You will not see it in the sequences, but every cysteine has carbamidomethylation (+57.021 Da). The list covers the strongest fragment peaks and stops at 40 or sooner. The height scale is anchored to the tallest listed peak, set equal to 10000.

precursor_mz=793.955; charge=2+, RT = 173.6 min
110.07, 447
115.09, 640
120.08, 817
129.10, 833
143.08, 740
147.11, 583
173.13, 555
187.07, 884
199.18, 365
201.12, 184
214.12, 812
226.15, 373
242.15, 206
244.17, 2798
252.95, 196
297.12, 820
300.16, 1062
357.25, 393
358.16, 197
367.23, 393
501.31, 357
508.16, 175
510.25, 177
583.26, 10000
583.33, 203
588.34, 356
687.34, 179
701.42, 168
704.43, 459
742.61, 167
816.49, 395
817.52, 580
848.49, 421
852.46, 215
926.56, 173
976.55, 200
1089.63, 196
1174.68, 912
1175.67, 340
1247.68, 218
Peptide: EGLIDEILLSFIPK (confidence 0.99)
Modified residues: none
Molecular formula: C75H123N15O22
Calculated mass: 1585.8967 Da
Explained intensity: 34%
Backbone bonds with an ion: 8 of 13
Protein match: Bacterial bifunctional deaminase-reductase C-terminal domain-containing protein (NEMVEDRAFT_v1g202366, A7RUJ1)
Protein positions: 128-141
Species: Nematostella vectensis
Stretches of unproven order: E1-G2, D5-I7, L9-F11
Peak labels:
120.08  imm(F)
129.10  y1-H2O+
147.11  y1+
187.07  b2+
226.15  y2-H2O+
244.17  y2+
300.16  b3+
357.25  y3+
358.16  int IDE
704.43  y6+
817.52  y7+
1174.68  y10+

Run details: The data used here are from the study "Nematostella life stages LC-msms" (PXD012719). The biological material was derived from Nematostella vectensis. The protein sample was treated with trypsin for digestion. Spectra were recorded on Q Exactive using HCD fragmentation.